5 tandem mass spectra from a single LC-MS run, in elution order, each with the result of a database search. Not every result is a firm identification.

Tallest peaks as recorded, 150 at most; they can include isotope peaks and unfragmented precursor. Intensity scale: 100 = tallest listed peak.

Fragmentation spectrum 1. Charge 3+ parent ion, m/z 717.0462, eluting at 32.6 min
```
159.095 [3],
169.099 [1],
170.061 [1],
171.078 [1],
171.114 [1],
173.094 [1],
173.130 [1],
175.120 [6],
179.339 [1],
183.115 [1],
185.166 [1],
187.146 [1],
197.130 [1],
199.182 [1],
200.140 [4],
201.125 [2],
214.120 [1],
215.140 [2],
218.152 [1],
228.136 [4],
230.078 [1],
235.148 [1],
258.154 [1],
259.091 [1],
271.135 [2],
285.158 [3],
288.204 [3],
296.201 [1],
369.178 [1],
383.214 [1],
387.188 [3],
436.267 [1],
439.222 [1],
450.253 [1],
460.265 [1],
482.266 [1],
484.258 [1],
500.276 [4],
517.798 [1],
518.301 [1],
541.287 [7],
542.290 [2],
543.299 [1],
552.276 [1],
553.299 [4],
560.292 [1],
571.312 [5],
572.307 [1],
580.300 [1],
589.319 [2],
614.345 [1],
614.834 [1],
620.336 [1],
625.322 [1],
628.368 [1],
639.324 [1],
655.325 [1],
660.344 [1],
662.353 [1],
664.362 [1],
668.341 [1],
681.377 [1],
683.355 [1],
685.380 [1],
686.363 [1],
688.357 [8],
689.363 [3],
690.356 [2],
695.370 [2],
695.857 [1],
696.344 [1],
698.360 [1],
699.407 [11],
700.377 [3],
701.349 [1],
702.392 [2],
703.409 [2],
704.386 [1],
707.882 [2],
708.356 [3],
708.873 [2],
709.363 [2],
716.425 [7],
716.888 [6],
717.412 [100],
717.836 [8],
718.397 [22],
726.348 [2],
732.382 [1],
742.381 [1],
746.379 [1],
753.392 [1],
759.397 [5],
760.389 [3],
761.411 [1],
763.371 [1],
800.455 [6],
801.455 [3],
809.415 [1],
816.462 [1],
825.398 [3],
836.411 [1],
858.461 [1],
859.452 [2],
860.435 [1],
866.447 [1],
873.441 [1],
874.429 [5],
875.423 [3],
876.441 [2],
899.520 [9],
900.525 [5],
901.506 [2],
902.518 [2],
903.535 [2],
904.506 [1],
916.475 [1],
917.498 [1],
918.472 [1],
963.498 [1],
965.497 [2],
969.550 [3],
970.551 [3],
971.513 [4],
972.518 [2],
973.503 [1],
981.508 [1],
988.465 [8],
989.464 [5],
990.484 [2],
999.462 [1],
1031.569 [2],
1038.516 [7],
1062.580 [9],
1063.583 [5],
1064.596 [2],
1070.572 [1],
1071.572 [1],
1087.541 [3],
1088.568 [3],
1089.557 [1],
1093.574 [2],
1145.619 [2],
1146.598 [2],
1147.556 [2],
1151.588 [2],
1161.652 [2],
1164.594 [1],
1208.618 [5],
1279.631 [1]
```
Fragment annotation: no ion series assigned
Peptide call: unassigned

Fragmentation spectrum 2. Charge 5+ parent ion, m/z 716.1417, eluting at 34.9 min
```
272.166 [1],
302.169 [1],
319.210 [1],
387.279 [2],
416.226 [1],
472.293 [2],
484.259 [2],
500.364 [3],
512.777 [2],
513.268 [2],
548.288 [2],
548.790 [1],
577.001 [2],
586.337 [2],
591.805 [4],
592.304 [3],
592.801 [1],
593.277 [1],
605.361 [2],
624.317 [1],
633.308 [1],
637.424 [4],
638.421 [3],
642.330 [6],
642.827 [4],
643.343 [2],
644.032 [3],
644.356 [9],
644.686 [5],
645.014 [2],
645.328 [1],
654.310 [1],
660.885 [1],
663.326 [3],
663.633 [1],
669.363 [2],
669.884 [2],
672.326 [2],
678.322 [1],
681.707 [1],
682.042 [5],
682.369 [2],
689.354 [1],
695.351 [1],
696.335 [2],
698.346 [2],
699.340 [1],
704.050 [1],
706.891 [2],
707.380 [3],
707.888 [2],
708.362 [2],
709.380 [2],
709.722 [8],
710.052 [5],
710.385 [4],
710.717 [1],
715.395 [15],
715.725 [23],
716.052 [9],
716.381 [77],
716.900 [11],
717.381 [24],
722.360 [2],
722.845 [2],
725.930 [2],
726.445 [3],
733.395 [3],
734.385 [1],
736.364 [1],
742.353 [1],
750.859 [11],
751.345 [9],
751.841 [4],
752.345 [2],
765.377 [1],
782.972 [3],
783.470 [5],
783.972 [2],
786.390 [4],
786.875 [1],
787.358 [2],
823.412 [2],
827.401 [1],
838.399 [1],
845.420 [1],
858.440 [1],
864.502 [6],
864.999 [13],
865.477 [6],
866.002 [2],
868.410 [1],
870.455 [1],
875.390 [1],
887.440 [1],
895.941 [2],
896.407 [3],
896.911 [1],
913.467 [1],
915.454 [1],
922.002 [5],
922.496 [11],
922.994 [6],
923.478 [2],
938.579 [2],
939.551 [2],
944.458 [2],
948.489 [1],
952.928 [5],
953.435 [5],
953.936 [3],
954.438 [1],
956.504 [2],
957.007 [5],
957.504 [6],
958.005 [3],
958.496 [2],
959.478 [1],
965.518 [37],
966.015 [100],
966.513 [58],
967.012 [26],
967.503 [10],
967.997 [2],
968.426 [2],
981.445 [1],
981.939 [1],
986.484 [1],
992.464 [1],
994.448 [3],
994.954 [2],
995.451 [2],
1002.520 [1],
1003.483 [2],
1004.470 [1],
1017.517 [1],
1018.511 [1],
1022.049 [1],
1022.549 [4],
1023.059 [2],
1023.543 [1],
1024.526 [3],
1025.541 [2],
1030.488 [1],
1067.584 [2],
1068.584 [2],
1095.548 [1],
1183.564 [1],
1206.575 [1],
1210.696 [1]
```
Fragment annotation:
y4: 472.293
y5 +N: 586.337
y6 +F: 733.395
y7 +H: 870.455
y8++ +P: 484.259
y9 +G: 1024.526
y9++: 512.777
y10 +A: 1095.548
y10++: 548.288
y11++ +S: 591.805
y12++ +T: 642.330
y14++ +GC[Carbamidomethyl]: 750.859
b3 +GLT: 272.166
b7: 708.362
b8 +G: 765.377
b13++: 736.364
b15++ +FG: 838.399
b17++ +DN: 952.928
y14-NH3++: 742.353
b18-H2O++: 994.448
y10++ isotope: 548.790
y11++ isotope: 592.304
y11++ 2nd isotope: 592.801
y12++ isotope: 642.827
b17++ isotope: 953.435
b17++ 2nd isotope: 953.936
b17++ 3rd isotope: 954.438
b18-H2O++ isotope: 994.954
b18-H2O++ 2nd isotope: 995.451
Peptide call: GLTEGLHGFH[Carbamidomethyl]VHEFGDNTAGC[Carbamidomethyl]TSAGPHFNPLSR 0.15; else GLTEGLHGFHVH[Carbamidomethyl]EFGDNTAGC[Carbamidomethyl]TSAGPHFNPLSR 0.15; else GLTEGLH[Carbamidomethyl]GFHVHEFGDNTAGC[Carbamidomethyl]TSAGPHFNPLSR 0.05

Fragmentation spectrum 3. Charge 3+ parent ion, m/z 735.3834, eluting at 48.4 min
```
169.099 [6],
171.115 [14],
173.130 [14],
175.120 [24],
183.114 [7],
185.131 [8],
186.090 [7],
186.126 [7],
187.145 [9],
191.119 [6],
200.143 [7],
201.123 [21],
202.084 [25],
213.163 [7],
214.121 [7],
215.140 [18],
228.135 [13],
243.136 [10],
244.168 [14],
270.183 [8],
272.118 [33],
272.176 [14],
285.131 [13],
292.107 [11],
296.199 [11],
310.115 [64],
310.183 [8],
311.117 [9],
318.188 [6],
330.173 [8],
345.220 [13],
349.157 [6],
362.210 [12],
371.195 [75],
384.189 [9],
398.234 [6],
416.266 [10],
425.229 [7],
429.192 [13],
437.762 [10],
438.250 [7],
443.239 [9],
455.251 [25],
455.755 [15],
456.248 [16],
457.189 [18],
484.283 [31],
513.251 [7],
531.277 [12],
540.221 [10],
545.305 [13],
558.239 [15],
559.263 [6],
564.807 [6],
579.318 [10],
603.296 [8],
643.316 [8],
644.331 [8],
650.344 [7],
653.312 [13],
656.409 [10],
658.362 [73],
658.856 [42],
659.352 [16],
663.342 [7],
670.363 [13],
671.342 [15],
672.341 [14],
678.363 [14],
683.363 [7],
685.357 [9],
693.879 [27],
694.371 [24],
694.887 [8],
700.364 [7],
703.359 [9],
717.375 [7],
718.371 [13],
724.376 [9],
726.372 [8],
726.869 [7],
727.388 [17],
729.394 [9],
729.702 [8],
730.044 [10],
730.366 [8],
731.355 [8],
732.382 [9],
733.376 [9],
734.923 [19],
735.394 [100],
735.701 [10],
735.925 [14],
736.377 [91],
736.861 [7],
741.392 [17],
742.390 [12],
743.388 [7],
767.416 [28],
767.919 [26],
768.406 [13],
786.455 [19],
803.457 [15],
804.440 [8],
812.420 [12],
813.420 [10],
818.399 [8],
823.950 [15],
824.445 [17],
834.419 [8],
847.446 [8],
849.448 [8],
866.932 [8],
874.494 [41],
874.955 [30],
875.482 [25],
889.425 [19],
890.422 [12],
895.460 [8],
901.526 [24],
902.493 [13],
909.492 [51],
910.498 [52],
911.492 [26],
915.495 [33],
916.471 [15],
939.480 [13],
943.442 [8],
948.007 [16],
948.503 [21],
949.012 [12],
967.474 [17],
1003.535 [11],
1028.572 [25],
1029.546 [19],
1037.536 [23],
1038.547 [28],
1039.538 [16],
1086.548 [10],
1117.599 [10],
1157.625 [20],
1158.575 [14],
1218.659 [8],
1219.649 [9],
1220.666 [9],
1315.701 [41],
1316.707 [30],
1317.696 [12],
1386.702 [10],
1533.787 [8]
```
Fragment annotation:
y1 +R: 175.120
y2 +P: 272.176
y5 +EK[Methyl]L: 656.409
y7++ +AF: 437.762
y9 +NE: 1117.599
y10 +T: 1218.659
y11 +P: 1315.701
y11++: 658.362
y12++ +A: 693.879
y13 +F: 1533.787
y13++: 767.416
y14++ +L: 823.950
y15++ +T: 874.494
y16++ +F: 948.007
b3 +DGH: 310.115
b4 +F: 457.189
b5 +T: 558.239
b7 +LF: 818.399
b8 +A: 889.425
y6-NH3: 786.455
y12-NH3++: 685.357
y16-NH3++: 939.480
b3-H2O: 292.107
b5-H2O: 540.221
b6-H2O: 653.312
a4: 429.192
precursor-NH3+++: 729.702
internal FTL: 362.210
internal APTN: 384.189
b3 isotope: 311.117
y13++ isotope: 767.919
y14++ isotope: 824.445
b8 isotope: 890.422
y16++ isotope: 948.503
y16++ 2nd isotope: 949.012
y11 isotope: 1316.707
Peptide call: DGHFTLFAPTNEAFEK[Methyl]LPR 0.65; else DGHFTLFAPTNEAFE[Methyl]KLPR 0.20

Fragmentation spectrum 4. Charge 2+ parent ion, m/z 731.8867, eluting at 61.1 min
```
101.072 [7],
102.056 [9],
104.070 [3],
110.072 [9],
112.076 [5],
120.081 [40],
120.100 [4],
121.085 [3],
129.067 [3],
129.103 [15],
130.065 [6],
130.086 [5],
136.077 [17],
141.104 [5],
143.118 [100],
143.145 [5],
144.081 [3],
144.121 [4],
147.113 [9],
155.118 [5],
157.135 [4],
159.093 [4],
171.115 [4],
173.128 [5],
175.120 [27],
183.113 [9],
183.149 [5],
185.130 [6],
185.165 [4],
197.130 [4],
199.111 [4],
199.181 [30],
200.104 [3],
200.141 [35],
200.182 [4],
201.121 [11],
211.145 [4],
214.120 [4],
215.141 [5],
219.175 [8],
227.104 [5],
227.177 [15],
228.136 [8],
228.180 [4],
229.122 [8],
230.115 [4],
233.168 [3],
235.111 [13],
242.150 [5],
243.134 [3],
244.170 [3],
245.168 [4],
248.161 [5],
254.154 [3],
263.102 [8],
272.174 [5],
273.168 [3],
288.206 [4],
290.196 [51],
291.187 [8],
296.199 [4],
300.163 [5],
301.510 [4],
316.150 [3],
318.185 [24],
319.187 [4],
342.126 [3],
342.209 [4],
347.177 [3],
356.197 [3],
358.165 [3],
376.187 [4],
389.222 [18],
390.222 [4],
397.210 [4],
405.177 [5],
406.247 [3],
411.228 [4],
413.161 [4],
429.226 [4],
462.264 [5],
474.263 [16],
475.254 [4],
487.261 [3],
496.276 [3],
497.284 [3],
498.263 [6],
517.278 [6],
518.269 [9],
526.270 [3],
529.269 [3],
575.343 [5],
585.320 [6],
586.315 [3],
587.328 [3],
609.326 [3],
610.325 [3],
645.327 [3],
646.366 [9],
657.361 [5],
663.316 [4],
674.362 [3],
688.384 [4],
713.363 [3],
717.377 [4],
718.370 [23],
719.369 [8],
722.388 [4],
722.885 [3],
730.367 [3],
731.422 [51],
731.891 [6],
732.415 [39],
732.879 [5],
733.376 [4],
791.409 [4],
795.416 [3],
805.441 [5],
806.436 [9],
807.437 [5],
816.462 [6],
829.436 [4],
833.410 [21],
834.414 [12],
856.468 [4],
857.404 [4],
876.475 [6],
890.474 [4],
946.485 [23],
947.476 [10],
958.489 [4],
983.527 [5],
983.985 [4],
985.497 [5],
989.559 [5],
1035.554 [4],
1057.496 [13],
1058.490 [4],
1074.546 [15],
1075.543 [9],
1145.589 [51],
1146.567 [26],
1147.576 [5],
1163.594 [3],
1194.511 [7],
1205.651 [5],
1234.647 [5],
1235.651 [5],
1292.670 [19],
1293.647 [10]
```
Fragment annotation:
y1 +R: 175.120
y3 +DD: 405.177
y4 +I: 518.269
y6 +SI: 718.370
y7 +D: 833.410
y8 +L: 946.485
y9 +Q: 1074.546
y10 +A: 1145.589
y11 +F: 1292.670
b1 +[Carbamidomethyl]-I: 171.115
b2 +F: 318.185
b3 +A: 389.222
b4 +Q: 517.278
y9-NH3++: 529.269
a1: 143.118
precursor++: 731.891
imm Q: 101.072
imm F: 120.081
imm F isotope: 121.085
a1 isotope: 144.121
b2 isotope: 319.187
b3 isotope: 390.222
y6 isotope: 719.369
y7 isotope: 834.414
y9 isotope: 1075.543
Peptide call: [Carbamidomethyl]-IFAQLDSIIDDR 0.85
Elemental formula: C64H103N17O22; Error: +8.5 ppm; Intensity explained: 34%

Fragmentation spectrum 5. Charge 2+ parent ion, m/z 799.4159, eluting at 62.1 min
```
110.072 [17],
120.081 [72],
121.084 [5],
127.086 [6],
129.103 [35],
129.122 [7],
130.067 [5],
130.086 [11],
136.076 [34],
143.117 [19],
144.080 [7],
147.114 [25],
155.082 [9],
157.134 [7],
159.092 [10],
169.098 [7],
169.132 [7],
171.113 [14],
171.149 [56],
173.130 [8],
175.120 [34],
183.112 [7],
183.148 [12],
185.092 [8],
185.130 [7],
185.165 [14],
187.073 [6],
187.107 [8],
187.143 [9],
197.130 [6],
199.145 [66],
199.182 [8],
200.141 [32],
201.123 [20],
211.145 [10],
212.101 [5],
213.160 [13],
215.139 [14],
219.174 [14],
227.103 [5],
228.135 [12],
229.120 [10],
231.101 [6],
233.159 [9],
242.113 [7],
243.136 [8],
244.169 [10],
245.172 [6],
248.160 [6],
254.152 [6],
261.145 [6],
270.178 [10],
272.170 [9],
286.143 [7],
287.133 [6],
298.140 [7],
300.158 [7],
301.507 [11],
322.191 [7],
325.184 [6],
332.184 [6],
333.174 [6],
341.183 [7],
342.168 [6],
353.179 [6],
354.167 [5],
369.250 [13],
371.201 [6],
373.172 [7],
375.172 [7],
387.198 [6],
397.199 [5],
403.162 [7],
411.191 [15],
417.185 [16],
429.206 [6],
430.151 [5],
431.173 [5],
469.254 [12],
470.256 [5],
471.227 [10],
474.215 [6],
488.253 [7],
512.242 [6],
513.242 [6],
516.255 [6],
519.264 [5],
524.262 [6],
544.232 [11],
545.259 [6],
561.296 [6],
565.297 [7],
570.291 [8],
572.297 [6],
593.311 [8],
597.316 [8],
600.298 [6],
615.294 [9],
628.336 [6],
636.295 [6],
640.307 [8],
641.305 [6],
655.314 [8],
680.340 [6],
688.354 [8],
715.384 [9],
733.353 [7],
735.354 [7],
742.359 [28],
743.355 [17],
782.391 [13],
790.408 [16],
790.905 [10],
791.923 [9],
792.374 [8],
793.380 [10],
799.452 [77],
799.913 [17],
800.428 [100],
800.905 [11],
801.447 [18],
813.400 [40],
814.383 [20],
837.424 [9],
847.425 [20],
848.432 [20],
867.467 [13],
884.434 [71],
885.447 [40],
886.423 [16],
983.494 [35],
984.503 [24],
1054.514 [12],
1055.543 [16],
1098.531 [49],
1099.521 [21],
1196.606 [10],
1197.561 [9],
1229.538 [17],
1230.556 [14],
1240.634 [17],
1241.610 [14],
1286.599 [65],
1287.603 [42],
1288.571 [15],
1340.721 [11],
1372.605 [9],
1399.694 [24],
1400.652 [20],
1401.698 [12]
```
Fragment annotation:
y1 +R: 175.120
y2 +F: 322.191
y3 +F: 469.254
y4 +E[Carbamidomethyl]: 655.314
y5 +S: 742.359
y6 +A: 813.400
y7 +A: 884.434
y8 +V: 983.494
y9 +D: 1098.531
y10 +M: 1229.538
y10++: 615.294
y11 +G: 1286.599
y12 +I: 1399.694
b2 +VV: 199.145
b4 +IG: 369.250
b6-H2O: 597.316
a2: 171.149
precursor-H2O++: 790.408
internal DVA: 286.143
internal IGMD: 417.185
imm F: 120.081
imm F isotope: 121.084
y3 isotope: 470.256
precursor-H2O++ isotope: 790.905
y8 isotope: 984.503
y11 isotope: 1287.603
Peptide call: VVIGMDVAASE[Carbamidomethyl]FFR 0.90
Elemental formula: C72H112N18O21S; Error: +12.7 ppm; Intensity explained: 34%

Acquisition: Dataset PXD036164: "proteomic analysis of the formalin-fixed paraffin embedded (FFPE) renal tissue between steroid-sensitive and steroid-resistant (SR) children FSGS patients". Sample: Homo sapiens. Sample details: material: kidney biopsy, formalin-fixed paraffin-embedded; clinical group: focal segmental glomerulosclerosis (children). Protease used: trypsin. Recorded with HCD fragmentation (instrument: Q Exactive HF).